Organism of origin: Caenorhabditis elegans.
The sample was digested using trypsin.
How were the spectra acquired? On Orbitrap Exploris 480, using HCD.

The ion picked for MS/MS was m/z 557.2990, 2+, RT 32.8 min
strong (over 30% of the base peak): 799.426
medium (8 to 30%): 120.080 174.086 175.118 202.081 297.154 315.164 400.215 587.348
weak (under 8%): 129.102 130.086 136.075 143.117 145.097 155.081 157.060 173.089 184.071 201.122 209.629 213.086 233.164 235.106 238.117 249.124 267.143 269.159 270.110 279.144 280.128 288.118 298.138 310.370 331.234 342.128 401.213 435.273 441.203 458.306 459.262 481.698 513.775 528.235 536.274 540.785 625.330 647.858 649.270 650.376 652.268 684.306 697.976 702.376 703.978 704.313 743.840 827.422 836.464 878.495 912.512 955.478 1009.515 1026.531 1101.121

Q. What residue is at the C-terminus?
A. Arginine, i.e. R.

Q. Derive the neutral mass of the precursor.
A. Evaluating 2 × (m/z − 1.00728) gives 1112.583 Da.

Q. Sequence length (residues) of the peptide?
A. Length: 10 residues.

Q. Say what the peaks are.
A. 175.118 (y1), 458.306 (y4), 587.348 (y5), 702.376 (y6), 799.426 (y7), 400.215 (y7++), 912.512 (y8), 202.081 (b2), 315.164 (b3), 184.071 (b2-H2O), 297.154 (b3-H2O), 298.138 (b3-NH3), 174.086 (a2), 201.122 (int SL), 213.086 (int PD), 342.128 (int PDE)

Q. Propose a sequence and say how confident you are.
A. NSLPDEVAIR
How sure: confident, 99%

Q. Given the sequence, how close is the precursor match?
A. Calculation gives m/z 557.2986, hence an error of +0.8 ppm.

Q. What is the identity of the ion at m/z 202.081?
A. The peak at m/z 202.081 comes from b2, that is, the first 2 residues (NS), charge 1+.

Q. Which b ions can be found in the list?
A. b2 and b3.

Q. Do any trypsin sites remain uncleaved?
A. Zero.